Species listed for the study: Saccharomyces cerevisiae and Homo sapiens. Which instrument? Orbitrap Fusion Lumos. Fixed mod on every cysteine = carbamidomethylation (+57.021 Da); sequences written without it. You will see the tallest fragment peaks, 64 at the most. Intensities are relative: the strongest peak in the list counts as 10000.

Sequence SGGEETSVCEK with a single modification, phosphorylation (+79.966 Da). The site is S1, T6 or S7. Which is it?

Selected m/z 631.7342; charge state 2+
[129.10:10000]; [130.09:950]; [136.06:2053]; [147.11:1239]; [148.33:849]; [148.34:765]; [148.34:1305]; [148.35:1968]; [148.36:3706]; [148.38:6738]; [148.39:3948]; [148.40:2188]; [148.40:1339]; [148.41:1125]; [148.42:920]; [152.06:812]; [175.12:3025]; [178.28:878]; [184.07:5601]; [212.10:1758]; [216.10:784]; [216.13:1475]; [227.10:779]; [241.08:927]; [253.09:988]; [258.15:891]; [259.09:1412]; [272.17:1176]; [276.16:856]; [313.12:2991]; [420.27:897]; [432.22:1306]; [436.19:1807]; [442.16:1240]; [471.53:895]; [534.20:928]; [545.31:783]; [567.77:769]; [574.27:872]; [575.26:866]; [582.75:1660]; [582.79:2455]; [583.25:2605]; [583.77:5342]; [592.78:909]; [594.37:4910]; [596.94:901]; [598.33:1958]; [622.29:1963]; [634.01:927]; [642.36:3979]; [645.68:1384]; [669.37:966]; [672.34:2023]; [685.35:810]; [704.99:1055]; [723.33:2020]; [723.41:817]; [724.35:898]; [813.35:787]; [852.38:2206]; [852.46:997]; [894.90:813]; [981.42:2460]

Checked against y6 at 723.33, y7 at 852.38 and y8 at 981.42: S1 fits, no fit for T6. S1 accounts for y6 at 723.33, y7 at 852.38 and y8 at 981.42, which S7 cannot do. The peptide is S[Phospho]GGEETSVCEK; the site is S1.

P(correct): 99%
Fragment assignments: 147.11 -> y1; 276.16 -> y2; 436.19 -> y3; 622.29 -> y5; 723.33 -> y6; 852.38 -> y7; 981.42 -> y8; 129.10 -> y1-18; 130.09 -> y1-17; 258.15 -> y2-18; 184.07 -> b3-98; 313.12 -> b4-98; 442.16 -> b5-98; 582.75 -> prec-98^2; 724.35 -> y6 isotope